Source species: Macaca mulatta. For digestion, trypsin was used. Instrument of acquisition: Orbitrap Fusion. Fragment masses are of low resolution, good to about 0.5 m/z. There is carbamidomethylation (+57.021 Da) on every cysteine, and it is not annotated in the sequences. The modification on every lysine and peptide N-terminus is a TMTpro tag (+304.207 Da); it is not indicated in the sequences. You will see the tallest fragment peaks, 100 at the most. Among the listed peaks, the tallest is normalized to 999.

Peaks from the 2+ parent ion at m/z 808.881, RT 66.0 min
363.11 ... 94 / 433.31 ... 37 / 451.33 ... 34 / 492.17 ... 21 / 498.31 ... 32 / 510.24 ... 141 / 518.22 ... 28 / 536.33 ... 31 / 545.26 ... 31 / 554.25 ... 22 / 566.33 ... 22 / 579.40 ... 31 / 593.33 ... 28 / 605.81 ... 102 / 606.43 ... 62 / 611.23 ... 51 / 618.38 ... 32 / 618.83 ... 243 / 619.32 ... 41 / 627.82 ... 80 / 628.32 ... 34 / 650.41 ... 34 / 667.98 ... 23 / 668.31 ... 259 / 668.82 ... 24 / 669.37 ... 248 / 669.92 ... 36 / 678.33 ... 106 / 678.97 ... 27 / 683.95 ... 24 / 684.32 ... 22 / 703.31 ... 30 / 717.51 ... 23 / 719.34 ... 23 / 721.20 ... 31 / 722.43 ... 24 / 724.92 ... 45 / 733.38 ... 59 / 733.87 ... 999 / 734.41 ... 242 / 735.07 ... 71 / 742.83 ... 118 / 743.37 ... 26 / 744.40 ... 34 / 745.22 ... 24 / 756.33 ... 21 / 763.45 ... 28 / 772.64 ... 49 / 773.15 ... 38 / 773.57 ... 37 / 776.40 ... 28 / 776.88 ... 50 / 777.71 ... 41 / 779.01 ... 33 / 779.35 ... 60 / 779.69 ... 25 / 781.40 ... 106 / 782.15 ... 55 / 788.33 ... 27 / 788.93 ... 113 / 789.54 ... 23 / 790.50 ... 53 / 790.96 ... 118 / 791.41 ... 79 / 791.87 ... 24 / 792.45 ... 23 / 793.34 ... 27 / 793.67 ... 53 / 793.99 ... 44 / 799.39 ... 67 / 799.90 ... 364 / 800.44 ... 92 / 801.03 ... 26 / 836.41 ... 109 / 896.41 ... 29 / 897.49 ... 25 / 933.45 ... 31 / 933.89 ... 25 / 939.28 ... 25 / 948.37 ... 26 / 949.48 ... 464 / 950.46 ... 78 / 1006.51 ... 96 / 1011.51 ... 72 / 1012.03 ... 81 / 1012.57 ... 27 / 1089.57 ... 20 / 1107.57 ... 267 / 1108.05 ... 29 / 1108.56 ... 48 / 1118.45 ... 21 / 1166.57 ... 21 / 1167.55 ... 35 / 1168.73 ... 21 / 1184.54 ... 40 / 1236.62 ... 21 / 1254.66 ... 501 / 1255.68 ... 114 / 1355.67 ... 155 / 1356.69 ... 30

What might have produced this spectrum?
QCQDLGTFTEN
Conf.: near certain
Next best: none found

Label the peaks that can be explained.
[(363.11, "y3"), (510.24, "y4"), (611.23, "y5"), (668.31, "y6"), (781.40, "y7"), (896.41, "y8"), (1184.54, "y10"), (433.31, "b1"), (836.41, "b4"), (949.48, "b5"), (1006.51, "b6"), (1107.57, "b7"), (1254.66, "b8"), (1355.67, "b9"), (763.45, "y7-18"), (1166.57, "y10-18"), (703.31, "b3-18"), (1089.57, "b7-18"), (1236.62, "b8-18"), (799.90, "prec-18^2"), (950.46, "b5 13C"), (1255.68, "b8 13C"), (1356.69, "b9 13C")]

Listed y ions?
y3, y4, y5, y6, y7, y8 and y10.

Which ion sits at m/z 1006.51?
m/z: 1006.51 | Ion: b6 | Description: the first 6 residues (QCQDLG), charge 1+